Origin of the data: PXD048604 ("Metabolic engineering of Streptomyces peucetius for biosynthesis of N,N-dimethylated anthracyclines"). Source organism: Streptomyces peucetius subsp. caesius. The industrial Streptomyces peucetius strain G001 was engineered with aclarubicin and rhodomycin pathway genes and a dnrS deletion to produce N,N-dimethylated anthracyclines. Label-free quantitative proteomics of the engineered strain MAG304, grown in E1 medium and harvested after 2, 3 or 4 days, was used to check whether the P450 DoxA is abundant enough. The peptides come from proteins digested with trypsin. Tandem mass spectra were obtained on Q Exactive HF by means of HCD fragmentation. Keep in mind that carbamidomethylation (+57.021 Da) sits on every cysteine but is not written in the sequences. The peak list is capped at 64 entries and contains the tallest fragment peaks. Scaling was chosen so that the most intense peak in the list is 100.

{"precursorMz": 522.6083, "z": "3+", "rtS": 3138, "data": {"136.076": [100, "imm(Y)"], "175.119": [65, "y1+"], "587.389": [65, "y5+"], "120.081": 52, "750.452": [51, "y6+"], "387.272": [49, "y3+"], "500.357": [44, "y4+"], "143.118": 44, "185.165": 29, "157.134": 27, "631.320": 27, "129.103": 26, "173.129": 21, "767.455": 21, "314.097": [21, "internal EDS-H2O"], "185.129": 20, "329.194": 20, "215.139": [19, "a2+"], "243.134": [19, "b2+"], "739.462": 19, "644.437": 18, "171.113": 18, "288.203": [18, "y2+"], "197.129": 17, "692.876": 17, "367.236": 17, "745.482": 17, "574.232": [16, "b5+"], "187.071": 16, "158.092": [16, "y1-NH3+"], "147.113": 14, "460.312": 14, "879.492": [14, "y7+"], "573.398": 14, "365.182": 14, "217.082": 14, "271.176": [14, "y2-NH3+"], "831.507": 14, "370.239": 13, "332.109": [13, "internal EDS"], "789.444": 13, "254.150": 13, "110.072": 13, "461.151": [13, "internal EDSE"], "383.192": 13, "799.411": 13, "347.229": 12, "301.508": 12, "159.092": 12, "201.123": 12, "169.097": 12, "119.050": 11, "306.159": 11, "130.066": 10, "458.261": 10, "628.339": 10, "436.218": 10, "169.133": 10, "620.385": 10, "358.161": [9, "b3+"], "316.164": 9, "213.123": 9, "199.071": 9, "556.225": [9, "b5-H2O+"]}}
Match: IEDSEIEYSIVLR
Assignment confidence: 99%
Chemical formula: C69H112N16O25
Calculated monoisotopic mass: 1564.7985 Da
Error: +2.9 ppm
Share of listed intensity explained: 42%
Bonds covered: 10 of 12
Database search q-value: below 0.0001
Neutral mass: 1564.803 Da
Stretches of unproven order: I1-E2, S4-E5